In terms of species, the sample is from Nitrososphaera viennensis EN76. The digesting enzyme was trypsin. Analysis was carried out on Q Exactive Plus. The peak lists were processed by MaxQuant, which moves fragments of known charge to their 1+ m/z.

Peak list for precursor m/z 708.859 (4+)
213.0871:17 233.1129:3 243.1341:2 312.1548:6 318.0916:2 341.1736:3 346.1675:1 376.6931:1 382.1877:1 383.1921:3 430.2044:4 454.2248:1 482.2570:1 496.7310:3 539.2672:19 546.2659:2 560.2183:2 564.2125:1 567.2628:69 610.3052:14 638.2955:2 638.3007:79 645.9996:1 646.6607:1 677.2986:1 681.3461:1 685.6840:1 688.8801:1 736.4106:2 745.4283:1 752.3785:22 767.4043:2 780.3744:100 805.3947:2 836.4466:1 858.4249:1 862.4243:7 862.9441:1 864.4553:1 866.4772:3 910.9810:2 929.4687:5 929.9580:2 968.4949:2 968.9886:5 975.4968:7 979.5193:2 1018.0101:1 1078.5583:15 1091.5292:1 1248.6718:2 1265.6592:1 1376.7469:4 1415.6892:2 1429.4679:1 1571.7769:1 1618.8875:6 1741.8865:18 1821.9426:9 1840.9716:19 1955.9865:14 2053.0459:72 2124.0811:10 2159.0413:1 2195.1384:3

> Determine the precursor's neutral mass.
Taking the proton mass 1.00728 off the m/z and then multiplying by 4 gives 2831.407 Da.

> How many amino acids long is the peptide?
Number of residues: 27.

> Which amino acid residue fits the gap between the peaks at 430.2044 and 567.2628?
The interval measures 137.0584 and matches histidine (H), residue mass 137.0589.

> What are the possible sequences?
SRGEHAAAPDVAVRPEVDLGKLESDDV (firm, 99%)

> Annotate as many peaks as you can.
213.0871 = internal-PD; 233.1129 = y2; 243.1341 = internal-LE; 312.1548 = internal-PDV; 318.0916 = internal-SDD; 346.1675 = b7-H2O(2+); 383.1921 = internal-APDV; 430.2044 = b4; 482.2570 = internal-PDVAV; 496.7310 = b10(2+); 539.2672 = a5; 546.2659 = b11(2+); 564.2125 = y5; 567.2628 = b5; 610.3052 = a6; 638.3007 = b6; 677.2986 = y6; 752.3785 = a8; 780.3744 = b8; 805.3947 = y7; 862.4243 = y8; 862.9441 = b17-H2O(2+); 929.4687 = b18(2+); 975.4968 = y9; 1018.0101 = y19-H2O(2+); 1078.5583 = b21(2+); 1091.5292 = b11; 1415.6892 = y13; 1571.7769 = y14; 1741.8865 = y16; 1840.9716 = y17; 1955.9865 = y18; 2053.0459 = y19; 2124.0811 = y20; 2195.1384 = y21